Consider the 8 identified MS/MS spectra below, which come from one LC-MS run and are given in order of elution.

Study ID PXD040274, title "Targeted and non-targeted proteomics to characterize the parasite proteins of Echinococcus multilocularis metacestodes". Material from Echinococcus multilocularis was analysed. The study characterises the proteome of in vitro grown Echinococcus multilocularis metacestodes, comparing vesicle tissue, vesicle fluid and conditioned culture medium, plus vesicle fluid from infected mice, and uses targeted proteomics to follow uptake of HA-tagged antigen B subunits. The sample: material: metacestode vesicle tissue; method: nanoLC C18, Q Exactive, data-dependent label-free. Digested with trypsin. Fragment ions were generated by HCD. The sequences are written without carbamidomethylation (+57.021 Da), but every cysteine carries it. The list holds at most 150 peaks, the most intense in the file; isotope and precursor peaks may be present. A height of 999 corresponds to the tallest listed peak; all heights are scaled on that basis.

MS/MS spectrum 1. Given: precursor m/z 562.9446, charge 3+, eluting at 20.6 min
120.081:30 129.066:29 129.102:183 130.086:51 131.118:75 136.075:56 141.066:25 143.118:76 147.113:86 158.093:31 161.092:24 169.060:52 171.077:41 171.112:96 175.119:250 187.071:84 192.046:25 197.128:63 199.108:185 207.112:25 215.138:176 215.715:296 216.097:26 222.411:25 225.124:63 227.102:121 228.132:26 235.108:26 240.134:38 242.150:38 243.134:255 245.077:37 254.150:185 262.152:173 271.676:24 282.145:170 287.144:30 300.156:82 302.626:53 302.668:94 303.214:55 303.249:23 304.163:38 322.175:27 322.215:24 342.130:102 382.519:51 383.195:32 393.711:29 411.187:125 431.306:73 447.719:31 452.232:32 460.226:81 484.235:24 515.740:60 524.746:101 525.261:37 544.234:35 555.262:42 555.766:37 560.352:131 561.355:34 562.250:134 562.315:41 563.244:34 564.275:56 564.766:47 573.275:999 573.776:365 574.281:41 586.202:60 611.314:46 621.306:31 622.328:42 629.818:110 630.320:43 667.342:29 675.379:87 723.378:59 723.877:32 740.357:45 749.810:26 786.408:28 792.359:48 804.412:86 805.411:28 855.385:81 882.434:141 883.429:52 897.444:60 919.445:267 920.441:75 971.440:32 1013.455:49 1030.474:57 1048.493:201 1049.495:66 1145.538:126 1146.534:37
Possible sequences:
- EGLELPEDEDEKKR (prob. 99%)
Elemental formula: C70H115N19O29 | Share of listed intensity explained: 60% | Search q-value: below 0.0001 | Residues the ladder does not order: E1-G2
Peaks accounted for: y9^2 (573.275), y9^2 13C (573.776), y7 (919.445), internal-LE (243.134), y1 (175.119), y8 (1048.493), internal-PE-28 (199.108), internal-LE-28 (215.138), b3-18 (282.145), y4 (560.352), y9 (1145.538), b4-18 (411.187), internal-PE (227.102), y10^2 (629.818), internal-PED (342.130), y8^2 (524.746), y5 (675.379), y6 (804.412), b2 (187.071), b3 (300.156), y7^2 (460.226), y7 13C (920.441), y3 (431.306), y8 13C (1049.495), internal-LE-18 (225.124), y8-18^2 (515.740), internal-PEDED (586.202), y8-18 (1030.474), y2 (303.214), b2-18 (169.060), y9-17^2 (564.766), y10^2 13C (630.320), y9^2 13C2 (574.281), internal-ED (245.077), y9 13C (1146.534), y4 13C (561.355), y10-17^2 (621.306), y1-17 (158.093), y6-18^2 (393.711), y6-18 (786.408), y6 13C (805.411), y4-18^2 (271.676)
Another precursor seems to contribute: LGTDESTFTR (2+), giving b2 (171.112), y5 (611.314), y6 (740.357), y7 (855.385), y9 (1013.455)

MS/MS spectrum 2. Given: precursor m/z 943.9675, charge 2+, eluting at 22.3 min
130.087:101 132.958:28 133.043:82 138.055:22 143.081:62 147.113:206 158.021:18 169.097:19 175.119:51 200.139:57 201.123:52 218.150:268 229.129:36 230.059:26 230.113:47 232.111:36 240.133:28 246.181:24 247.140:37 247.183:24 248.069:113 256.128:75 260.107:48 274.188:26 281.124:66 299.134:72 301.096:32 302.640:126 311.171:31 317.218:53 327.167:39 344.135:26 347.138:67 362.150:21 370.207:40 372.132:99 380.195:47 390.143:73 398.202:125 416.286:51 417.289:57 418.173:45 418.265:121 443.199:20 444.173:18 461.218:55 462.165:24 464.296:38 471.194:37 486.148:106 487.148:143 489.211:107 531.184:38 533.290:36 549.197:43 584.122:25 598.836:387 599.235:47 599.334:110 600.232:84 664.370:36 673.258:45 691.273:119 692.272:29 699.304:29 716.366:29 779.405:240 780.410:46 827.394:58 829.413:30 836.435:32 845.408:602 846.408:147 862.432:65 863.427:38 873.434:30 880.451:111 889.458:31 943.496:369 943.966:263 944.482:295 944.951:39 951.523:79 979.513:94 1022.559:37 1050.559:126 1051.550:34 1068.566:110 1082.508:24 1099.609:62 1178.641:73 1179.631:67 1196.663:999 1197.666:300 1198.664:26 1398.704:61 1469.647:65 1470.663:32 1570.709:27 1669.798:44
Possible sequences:
- AASCVSDPPIRAEDTVAK (prob. 99%)
Elemental formula: C78H131N23O29S | Share of listed intensity explained: 48% | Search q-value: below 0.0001 | Residues the ladder does not order: S6-D7, P9-E13
Peaks accounted for: y11 (1196.663), y11^2 (598.836), y11 13C (1197.666), y2 (218.150), p^2 (943.966), y1 (147.113), y4 (418.265), b7 (691.273), internal-SC (248.069), y11^2 13C (599.334), b5 (489.211), y1-17 (130.087), b4-18 (372.132), imm. C(cam) (133.043), b4 (390.143), y11-18 (1178.641), internal-SCV (347.138), y10 (1099.609), b2 (143.081), y2-18 (200.139), a5 (461.218), y3 (317.218), y2-17 (201.123), internal-CV (260.107), b3 (230.113), b7-18 (673.258), internal-ASCV (418.173), internal-PPIR (464.296), internal-CV-28 (232.111), y5 (533.290), y15^2 (829.413), b7 13C (692.272), b15 (1570.709), y11 13C2 (1198.664), internal-SC-18 (230.059), internal-CVSD (462.165), a4 (362.150)

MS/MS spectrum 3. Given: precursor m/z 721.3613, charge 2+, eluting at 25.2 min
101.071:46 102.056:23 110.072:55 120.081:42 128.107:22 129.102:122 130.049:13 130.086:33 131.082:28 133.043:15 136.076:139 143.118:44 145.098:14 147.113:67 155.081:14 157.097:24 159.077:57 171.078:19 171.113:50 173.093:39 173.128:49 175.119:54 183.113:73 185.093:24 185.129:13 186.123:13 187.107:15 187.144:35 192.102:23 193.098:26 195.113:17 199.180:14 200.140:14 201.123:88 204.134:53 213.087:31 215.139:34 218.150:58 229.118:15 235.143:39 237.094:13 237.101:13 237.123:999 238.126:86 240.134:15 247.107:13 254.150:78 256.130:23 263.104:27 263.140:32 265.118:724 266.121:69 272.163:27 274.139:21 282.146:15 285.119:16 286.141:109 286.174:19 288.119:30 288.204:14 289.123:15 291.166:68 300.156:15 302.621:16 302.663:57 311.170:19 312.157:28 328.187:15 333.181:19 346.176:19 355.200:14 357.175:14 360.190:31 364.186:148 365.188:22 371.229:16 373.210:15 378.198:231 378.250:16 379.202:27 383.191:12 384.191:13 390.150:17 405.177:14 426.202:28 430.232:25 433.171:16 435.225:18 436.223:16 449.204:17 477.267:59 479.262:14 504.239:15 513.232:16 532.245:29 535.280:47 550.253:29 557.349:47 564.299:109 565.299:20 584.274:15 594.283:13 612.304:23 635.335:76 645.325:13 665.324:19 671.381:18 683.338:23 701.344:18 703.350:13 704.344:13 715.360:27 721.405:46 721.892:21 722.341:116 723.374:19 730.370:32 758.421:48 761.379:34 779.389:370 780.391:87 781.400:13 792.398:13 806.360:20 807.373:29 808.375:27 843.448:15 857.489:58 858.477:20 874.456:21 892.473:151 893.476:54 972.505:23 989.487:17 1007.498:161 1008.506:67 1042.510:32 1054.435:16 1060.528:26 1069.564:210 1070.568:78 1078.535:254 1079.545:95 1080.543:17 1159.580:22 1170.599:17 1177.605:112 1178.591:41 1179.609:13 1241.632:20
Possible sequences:
- TYVADLGSASVSSGK (prob. 99%)
Elemental formula: C61H100N16O24 | Share of listed intensity explained: 66% | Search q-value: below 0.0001 | Residues the ladder does not order: T1-Y2, G7-S8
Peaks accounted for: a2 (237.123), b2 (265.118), y9 (779.389), y12 (1078.535), y4 (378.198), y11 (1007.498), y10 (892.473), b3 (364.186), imm. Y (136.076), y1-18 (129.102), y13 (1177.605), internal-VAD (286.141), y6 (564.299), y12 13C (1079.545), internal-DL-28 (201.123), y9 13C (780.391), a2 13C (238.126), y7 (635.335), b2 13C (266.121), y3 (291.166), y1 (147.113), y11 13C (1008.506), y5 (477.267), internal-SA (159.077), y10 13C (893.476), y2 (204.134), internal-VA (171.113), internal-VA-28 (143.118), internal-YV-28 (235.143), y9-18 (761.379), y1-17 (130.086), internal-YV (263.140), y4-18 (360.190), b5 (550.253), b5-18 (532.245), internal-SA-28 (131.082), y4 13C (379.202), y12-18 (1060.528), b3 13C (365.188), y10-18 (874.456), y3-17 (274.139), y6 13C (565.299), b3-18 (346.176), b4 (435.225), internal-YVAD (449.204), y11-18 (989.487), y12 13C2 (1080.543), internal-DL (229.118), internal-ADL (300.156), y2-17 (187.107), internal-ADLG (357.175), b2-18 (247.107), y2-18 (186.123), y9 13C2 (781.400), b6-18 (645.325)

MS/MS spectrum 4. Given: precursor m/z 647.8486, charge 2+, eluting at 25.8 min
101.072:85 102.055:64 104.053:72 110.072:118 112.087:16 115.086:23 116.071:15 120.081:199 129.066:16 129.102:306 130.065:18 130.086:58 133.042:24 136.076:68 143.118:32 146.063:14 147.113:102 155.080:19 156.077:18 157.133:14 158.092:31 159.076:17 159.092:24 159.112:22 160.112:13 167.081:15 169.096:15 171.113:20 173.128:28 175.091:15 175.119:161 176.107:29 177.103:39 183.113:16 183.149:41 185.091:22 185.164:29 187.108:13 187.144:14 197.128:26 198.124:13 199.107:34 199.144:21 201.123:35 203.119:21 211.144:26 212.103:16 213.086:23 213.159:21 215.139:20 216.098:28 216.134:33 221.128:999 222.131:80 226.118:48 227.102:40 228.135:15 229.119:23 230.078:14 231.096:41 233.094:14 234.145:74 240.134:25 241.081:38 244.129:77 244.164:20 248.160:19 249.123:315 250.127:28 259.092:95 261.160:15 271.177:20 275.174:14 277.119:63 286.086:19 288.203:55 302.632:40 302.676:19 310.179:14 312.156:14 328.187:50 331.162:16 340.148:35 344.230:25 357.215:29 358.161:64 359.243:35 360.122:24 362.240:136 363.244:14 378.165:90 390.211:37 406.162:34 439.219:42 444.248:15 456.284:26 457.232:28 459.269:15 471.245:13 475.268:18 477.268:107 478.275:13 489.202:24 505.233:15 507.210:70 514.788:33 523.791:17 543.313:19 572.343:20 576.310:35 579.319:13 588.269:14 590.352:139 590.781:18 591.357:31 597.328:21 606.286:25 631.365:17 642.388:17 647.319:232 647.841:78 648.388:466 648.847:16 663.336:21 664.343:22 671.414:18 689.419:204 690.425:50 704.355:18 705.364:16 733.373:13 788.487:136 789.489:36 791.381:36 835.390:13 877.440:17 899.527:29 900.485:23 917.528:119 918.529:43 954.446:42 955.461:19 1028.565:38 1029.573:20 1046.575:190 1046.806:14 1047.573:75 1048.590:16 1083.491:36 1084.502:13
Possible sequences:
- TFEEVVLDKSK (prob. 99%)
Elemental formula: C58H95N13O20 | Share of listed intensity explained: 60% | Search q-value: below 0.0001 | Residues the ladder does not order: none
Peaks accounted for: a2 (221.128), b2 (249.123), y1-18 (129.102), y6 (689.419), imm. F (120.081), y9 (1046.575), y5 (590.352), y3 (362.240), y7 (788.487), y8 (917.528), y4 (477.268), y1 (147.113), internal-EE (259.092), b3 (378.165), a2 13C (222.131), internal-DK (244.129), y9 13C (1047.573), y2 (234.145), b4 (507.210), internal-EEV (358.161), imm. E (102.055), internal-FE (277.119), y1-17 (130.086), internal-EVV (328.187), y6 13C (690.425), y8 13C (918.529), internal-EE-28 (231.096), y9-18 (1028.565), internal-EE-18 (241.081), y7 13C (789.489), internal-EEV-18 (340.148), internal-EV-28 (201.123), internal-FEE (406.162), y2-18 (216.134), y9-18^2 (514.788), y5 13C (591.357), internal-LDK (357.215), y8-18 (899.527), internal-VL-28 (185.164), internal-EEVV (457.232), b2 13C (250.127), internal-VLDK (456.284), y3-18 (344.230), b4-18 (489.202), internal-EV (229.119), internal-VL (213.159), internal-VV (199.144), y10^2 (597.328), y9-18 13C (1029.573), y5-18 (572.343), y6-18 (671.414), y9^2 (523.791), internal-DKS (331.162), y8^2 (459.269), internal-LDKS (444.248), internal-FEEV (505.233), b5-18 (588.269), y3 13C (363.244), y4 13C (478.275)

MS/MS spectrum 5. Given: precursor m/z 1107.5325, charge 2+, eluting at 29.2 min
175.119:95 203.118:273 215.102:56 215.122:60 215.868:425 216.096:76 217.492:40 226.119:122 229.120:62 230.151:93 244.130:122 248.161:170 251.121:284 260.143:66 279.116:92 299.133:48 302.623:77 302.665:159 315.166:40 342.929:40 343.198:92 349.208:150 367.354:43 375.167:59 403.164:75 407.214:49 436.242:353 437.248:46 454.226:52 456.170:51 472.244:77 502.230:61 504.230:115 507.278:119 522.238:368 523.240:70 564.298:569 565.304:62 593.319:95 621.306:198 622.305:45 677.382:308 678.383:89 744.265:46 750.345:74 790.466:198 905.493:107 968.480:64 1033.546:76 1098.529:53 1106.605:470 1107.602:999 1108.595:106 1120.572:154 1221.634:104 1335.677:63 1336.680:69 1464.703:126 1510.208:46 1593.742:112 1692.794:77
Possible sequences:
- FMKDVEENTSQDILGASTTK (prob. 99%)
Elemental formula: C93H152N24O36S | Share of listed intensity explained: 54% | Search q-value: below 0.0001 | Residues the ladder does not order: F1-M2, T9-S10, T19-K20
Peaks accounted for: y6 (564.298), b4 (522.238), y4 (436.242), y7 (677.382), a2 (251.121), b5 (621.306), y8 (790.466), y2 (248.161), y3 (349.208), internal-KD (244.130), y5 (507.278), b4-18 (504.230), y9 (905.493), y12 (1221.634), y2-18 (230.151), internal-KDV (343.198), b2 (279.116), y7 13C (678.383), internal-KDVE (472.244), internal-NT (216.096), y10 (1033.546), b6 (750.345), b4 13C (523.240), y13 13C (1336.680), internal-MK (260.143), y18^2 (968.480), y13 (1335.677), internal-VE (229.120), y6 13C (565.304), internal-MKD (375.167), internal-DV (215.102), p-18^2 (1098.529), b3 (407.214), y4 13C (437.248), b5 13C (622.305)

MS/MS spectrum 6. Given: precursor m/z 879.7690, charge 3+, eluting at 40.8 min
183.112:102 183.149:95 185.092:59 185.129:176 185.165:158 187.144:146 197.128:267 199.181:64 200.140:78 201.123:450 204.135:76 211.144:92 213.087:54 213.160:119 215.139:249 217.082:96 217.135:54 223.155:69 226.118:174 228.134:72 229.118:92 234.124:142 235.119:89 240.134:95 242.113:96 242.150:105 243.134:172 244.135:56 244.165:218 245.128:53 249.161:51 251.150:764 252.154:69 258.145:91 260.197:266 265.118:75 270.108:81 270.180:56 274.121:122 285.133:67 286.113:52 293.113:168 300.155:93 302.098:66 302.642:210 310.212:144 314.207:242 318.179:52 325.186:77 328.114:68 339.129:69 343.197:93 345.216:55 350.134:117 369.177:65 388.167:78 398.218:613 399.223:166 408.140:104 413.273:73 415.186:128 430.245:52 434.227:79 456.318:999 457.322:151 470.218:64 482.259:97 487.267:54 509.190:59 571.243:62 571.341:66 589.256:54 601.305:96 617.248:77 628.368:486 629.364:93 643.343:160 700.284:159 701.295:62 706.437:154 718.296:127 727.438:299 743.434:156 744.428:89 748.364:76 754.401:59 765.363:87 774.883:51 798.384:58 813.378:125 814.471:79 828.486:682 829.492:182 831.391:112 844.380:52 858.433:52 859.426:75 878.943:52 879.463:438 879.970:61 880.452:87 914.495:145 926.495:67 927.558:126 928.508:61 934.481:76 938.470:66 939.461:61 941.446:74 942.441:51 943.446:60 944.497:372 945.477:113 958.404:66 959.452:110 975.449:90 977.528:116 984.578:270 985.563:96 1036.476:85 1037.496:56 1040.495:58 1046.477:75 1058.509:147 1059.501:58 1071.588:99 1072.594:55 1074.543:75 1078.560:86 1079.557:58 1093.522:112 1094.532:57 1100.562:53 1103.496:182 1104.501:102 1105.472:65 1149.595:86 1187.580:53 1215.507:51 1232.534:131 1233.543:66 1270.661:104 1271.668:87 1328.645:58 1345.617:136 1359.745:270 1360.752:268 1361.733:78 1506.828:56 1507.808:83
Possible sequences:
- LEGDMATIQVYEDTSGVTVGDPVLK (prob. 99%)
Elemental formula: C114H185N27O42S | Share of listed intensity explained: 34% | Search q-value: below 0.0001 | Residues the ladder does not order: L1-E2, M5-A6, Y11-T14, P22-V23, L24-K25
Peaks accounted for: y4 (456.318), y8 (828.486), y6 (628.368), y7 (727.438), y10 (984.578), y2 (260.197), a2 (215.139), y8 13C (829.492), b2 (243.134), b7-18 (700.284), y4 13C (457.322), b10 (1058.509), internal-PVL (310.212), b4 (415.186), b7 (718.296), y9 (927.558), b8-18 (813.378), b8 (831.391), b9 (959.452), y13-17 (1270.661), internal-YED (408.140), y11 (1071.588), internal-GVT-18 (240.134), internal-TIQ (343.197), b3 (300.155), internal-GVT (258.145), y13-17 13C (1271.668), internal-GDP (270.108), internal-TIQ-18 (325.186), b6 (617.248), b9-18 (941.446), y5 (571.341), internal-EGD (302.098), internal-VGDP (369.177), b9-18 13C2 (943.446), internal-YEDT (509.190), b10-18 (1040.495), b2 13C (244.135), y11 13C (1072.594), b9-18 13C (942.441)

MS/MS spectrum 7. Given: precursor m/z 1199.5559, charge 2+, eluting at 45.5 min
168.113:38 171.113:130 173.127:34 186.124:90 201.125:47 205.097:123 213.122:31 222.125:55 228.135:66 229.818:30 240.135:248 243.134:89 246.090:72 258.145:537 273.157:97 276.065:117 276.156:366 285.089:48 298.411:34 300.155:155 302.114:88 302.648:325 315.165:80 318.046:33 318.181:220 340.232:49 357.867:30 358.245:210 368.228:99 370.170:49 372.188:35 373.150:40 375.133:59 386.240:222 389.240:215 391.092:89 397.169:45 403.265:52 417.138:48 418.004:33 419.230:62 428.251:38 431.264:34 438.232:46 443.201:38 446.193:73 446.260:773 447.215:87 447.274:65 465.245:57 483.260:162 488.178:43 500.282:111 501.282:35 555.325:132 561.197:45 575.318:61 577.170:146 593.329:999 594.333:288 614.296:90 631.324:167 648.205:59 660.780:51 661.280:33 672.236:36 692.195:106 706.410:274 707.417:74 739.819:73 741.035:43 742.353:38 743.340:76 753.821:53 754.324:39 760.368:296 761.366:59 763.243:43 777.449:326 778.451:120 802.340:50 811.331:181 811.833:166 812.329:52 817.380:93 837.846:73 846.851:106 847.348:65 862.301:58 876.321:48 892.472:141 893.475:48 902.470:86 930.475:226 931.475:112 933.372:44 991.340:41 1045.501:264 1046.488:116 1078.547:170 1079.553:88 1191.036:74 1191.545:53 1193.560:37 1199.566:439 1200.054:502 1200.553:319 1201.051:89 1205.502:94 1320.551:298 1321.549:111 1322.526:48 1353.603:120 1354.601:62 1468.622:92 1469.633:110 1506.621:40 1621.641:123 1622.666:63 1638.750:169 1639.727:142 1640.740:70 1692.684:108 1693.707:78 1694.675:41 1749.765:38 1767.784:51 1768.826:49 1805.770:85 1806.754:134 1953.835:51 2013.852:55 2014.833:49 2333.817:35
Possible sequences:
- KGSINMEGLDCDWDAIFGLEK (prob. 99%)
Elemental formula: C104H160N26O35S2 | Share of listed intensity explained: 72% | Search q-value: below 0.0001 | Residues the ladder does not order: K1-G2, E20-K21
Peaks accounted for: y5 (593.329), y4 (446.260), y2-18 (258.145), y2 (276.156), y7 (777.449), b12 (1320.551), b7 (760.368), y5 13C (594.333), y6 (706.410), b10 (1045.501), b9 (930.475), b4 (386.240), internal-IFG (318.181), y3 (389.240), a4 (358.245), b14^2 (811.331), y9 (1078.547), y14 (1638.750), b6 (631.324), b14^2 13C (811.833), b5-17 (483.260), internal-EGL (300.155), internal-DCDW (577.170), y8 (892.472), internal-GL (171.113), internal-FG (205.097), b14 (1621.641), y11 (1353.603), y7 13C (778.451), internal-DC (276.065), b9 13C (931.475), b5 (500.282), b12 13C (1321.549), y12 13C (1469.633), b15 (1692.684), b15^2 (846.851), b4-18 (368.228), b3 (273.157), b11 (1205.502), b8 (817.380), y12 (1468.622), b6-17 (614.296), b2 (186.124), internal-DCD (391.092), internal-LE (243.134), internal-DW (302.114), y9 13C (1079.553), a9 (902.470), b16 (1805.770), internal-SIN (315.165), b7-17 (743.340), y6 13C (707.417), p-17^2 (1191.036), b15-18^2 (837.846), internal-NM (246.090), internal-IN (228.135), b15^2 13C (847.348), y11 13C (1354.601), y5-18 (575.318), b7 13C (761.366), internal-NME (375.133), b13^2 (753.821), p-17^2 13C (1191.545), b14^2 13C2 (812.329), b12^2 (660.780), y15 (1767.784), b14-18^2 (802.340), internal-DWD (417.138), y8 13C (893.475), internal-SI (201.125), internal-DWDA (488.178), b13 (1506.621), internal-WDA (373.150), b13^2 13C (754.324), y4-18 (428.251), b7-18 (742.353), y15-18 (1749.765), b2-18 (168.113), y10 (1193.560), internal-GSIN (372.188), b5 13C (501.282), internal-IFGL (431.264), internal-SI-28 (173.127), b12^2 13C (661.280)

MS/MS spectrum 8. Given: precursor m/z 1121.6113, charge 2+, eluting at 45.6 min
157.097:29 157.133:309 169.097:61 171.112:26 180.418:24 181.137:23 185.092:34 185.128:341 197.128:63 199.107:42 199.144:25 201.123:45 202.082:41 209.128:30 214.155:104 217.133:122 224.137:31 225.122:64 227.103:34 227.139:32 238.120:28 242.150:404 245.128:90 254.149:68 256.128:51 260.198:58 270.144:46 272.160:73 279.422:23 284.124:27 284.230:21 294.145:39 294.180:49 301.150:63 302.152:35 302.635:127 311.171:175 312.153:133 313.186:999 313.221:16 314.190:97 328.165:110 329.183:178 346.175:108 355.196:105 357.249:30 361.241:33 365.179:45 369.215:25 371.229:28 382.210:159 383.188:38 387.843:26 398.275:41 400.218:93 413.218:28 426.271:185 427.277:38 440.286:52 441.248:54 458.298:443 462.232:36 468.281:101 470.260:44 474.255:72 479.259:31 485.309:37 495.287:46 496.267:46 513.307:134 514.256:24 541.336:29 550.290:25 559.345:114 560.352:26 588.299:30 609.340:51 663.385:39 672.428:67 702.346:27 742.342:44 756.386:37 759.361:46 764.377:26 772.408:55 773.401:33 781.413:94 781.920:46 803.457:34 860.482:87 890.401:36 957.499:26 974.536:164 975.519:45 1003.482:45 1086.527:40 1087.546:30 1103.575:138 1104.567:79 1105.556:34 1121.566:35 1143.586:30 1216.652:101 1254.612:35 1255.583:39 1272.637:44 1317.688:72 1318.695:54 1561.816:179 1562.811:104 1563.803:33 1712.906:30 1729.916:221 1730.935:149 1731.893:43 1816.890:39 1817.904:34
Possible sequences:
- AIQLSPAPFTIENGMLTPTLK (prob. 99%)
Elemental formula: C102H168N24O30S | Share of listed intensity explained: 69% | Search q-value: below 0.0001 | Residues the ladder does not order: A1-I2, P6-A7, P8-F9, L20-K21
Peaks accounted for: b3 (313.186), y4 (458.298), internal-IQ (242.150), b2 (185.128), a2 (157.133), y16 (1729.916), b4 (426.271), y14 (1561.816), internal-QLS (329.183), internal-QLS-18 (311.171), y9 (974.536), y10 (1103.575), b5 (513.307), internal-PF-28 (217.133), y5 (559.345), internal-PFT-18 (328.165), internal-PFT (346.175), internal-IQ-28 (214.155), y14 13C (1562.811), y11 (1216.652), b3 13C (314.190), y14^2 (781.413), internal-PF (245.128), y8 (860.482), y12 (1317.688), y6 (672.428), internal-PA (169.097), y2 (260.198), y14-18^2 (772.408), y12 13C (1318.695), y4-18 (440.286), internal-SPA (256.128), b5-18 (495.287), y14^2 13C (781.920), b5-17 (496.267), internal-LS (201.123), internal-TP (199.107), a4 (398.275), y10-17 (1086.527), b7-18 (663.385), b4 13C (427.277), a5 (485.309), internal-GML (302.152), y7 (803.457), internal-SP (185.092), y3 (361.241), y14 13C2 (1563.803), internal-PFTIE (588.299), y16-17 (1712.906), y5-18 (541.336), internal-SP-28 (157.097), internal-PAPF (413.218), internal-SPA-18 (238.120), internal-PFTIEN (702.346), y9-17 (957.499), y5 13C (560.352), internal-TP-28 (171.112), internal-LSPA (369.215)